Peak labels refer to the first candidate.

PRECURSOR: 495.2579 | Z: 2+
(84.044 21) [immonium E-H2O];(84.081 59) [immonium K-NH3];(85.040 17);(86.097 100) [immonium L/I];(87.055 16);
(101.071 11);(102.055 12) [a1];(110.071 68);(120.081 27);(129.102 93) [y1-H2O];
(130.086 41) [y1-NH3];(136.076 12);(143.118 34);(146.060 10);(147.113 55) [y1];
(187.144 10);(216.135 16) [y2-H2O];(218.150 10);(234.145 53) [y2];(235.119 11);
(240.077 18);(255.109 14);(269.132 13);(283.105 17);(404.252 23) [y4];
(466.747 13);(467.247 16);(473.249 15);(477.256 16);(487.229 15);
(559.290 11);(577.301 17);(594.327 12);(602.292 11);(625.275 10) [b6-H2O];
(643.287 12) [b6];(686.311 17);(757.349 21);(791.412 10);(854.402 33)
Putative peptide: ELN(deam)LDGLSK
ID confidence: probable, 90%
Modified residues: deamidation on N3; Chemical formula: C42H72N10O17; Calculated mass: 988.5077 Da; Intensity explained: 50%; Cleavages seen: 4 of 8; Neutral mass: 988.501 Da; Order taken from the database: E1-D5

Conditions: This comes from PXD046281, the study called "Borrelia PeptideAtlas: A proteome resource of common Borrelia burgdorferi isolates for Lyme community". Taxon: Borreliella burgdorferi. Proteome resource for common Borrelia burgdorferi isolates, built from total proteome, secretome and membrane proteome datasets of laboratory and infective isolates grown under different conditions. These runs cover B31 in stationary phase, surface-biotinylated membrane proteome of B31-5A4, and a high pH fractionated total proteome of B31-5A4. Conditions of this sample: run type: fraction series; strain: B31-5A4; extract: total proteome, high pH reversed-phase fractionation; fraction: fraction 12.